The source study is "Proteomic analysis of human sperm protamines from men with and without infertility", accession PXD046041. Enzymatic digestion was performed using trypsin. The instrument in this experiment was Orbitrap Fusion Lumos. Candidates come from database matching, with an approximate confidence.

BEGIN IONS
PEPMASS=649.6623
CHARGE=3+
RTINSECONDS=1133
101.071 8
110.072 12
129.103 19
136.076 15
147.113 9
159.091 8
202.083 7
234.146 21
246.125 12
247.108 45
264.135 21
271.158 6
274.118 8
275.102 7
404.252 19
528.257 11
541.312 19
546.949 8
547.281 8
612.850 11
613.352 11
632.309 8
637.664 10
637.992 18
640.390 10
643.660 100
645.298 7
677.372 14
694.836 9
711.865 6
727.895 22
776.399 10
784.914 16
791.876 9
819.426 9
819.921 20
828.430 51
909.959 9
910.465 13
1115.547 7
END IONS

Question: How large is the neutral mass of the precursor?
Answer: 1945.965 Da, calculated as (m/z − 1.00728) × 3.

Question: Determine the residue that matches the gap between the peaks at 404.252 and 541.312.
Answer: The gap equals 137.060 and corresponds to histidine (H), which has a residue mass of 137.059.

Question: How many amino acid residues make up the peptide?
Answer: It has 16 residues.

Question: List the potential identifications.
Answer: {"QYSNTEERLWVHGLSK": "almost certain"}

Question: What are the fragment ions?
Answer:
mz,ion
101.071,a1
110.072,immonium H
129.103,y1-H2O
136.076,immonium Y
147.113,y1
159.091,immonium W
202.083,internal-SN
234.146,y2
264.135,a2
271.158,y5^2
274.118,b2-H2O
275.102,b2-NH3
404.252,y4
541.312,y5
612.850,y10^2
613.352,y10^2 iso1
640.390,y6
643.660,prec-H2O^3
645.298,b10-H2O^2
677.372,y11^2
694.836,b11-H2O^2
727.895,y12^2
776.399,y13-NH3^2
784.914,y13^2
791.876,b13-H2O^2
819.426,y14-H2O^2
819.921,y14-NH3^2
828.430,y14^2
909.959,y15^2
910.465,y15^2 iso1

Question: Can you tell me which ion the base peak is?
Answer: Peak at m/z 643.660, assigned prec-H2O^3: the whole peptide after loss of water.

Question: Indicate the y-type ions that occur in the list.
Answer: y1, y2, y4, y5, y6, y10, y11, y12, y13, y14 and y15.

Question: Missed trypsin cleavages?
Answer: 1; cleavage was missed after R8.